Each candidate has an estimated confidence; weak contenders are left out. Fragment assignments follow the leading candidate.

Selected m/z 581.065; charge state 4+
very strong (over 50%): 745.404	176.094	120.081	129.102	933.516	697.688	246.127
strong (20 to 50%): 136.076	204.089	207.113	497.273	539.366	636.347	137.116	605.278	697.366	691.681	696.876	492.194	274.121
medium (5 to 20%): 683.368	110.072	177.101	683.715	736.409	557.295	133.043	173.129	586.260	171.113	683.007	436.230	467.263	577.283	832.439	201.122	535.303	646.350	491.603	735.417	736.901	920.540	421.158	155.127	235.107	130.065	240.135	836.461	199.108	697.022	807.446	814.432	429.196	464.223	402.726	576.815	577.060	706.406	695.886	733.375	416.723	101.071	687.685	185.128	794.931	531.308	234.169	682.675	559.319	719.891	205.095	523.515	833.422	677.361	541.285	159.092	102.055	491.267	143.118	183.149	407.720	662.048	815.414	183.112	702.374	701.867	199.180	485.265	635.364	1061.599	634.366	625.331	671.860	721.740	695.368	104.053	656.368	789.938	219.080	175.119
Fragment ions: y1 +R 175.119 | y3 +NF 436.230 | y4 +V 535.303 | y5 +T 636.347 | y6 +V 735.417 | y7 +T 836.461 | y8 +P 933.516 | y8²⁺ 467.263 | y9 +K 1061.599 | y9²⁺ 531.308 | y11²⁺ +TE 646.350 | y12²⁺ +T 696.876 | y13²⁺ +P 745.404 | y13³⁺ 497.273 | y14²⁺ +V 794.931 | y17³⁺ +ALK 634.366 | b2 +C[Carbamidomethyl]L 274.121 | b3 +M[Oxidation] 421.158 | b4 +A 492.194 | b5 +L 605.278 | b6 +K 733.375 | b7 +V 832.439 | b7²⁺ 416.723 | b7-H2O 814.432 | b7-NH3 815.414 | b7-H2O²⁺ 407.720 | b10-H2O²⁺ 557.295 | a1 133.043 | a2 246.127 | a5 577.283 | prec-NH3⁴⁺ 576.815 | internal-PT-CO 171.113 | internal-TV-CO 173.129 | internal-TV-H2O 183.112 | internal-AL 185.128 | internal-PT 199.108 | internal-TV 201.122 | internal-M[Oxidation]A 219.080 | internal-PTTE 429.196 | E immonium 102.055 | M immonium 104.053 | F immonium 120.081
Match: C[Carbamidomethyl]LM[Oxidation]ALKVPTTEKPTVTVNFR
P(correct): 99%
Competing matches: n/a
Modifications: carbamidomethylation on C1 and oxidation on M3; Elemental formula: C102H173N27O30S2; Taxon: Homo sapiens; Residues the ladder does not order: C1-L2, T10-E11, N18-F19

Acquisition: Derived from Homo sapiens. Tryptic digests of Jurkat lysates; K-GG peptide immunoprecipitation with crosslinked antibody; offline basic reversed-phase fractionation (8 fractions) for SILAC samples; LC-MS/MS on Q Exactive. Experimental condition: strain: Jurkat; extract: K-GG peptide immunoprecipitation; method: SILAC triple labelling (light/medium/heavy), basic reversed-phase fractionation; fraction: basic reversed-phase fraction 3. The digestion used trypsin. Method used for fragmentation: HCD.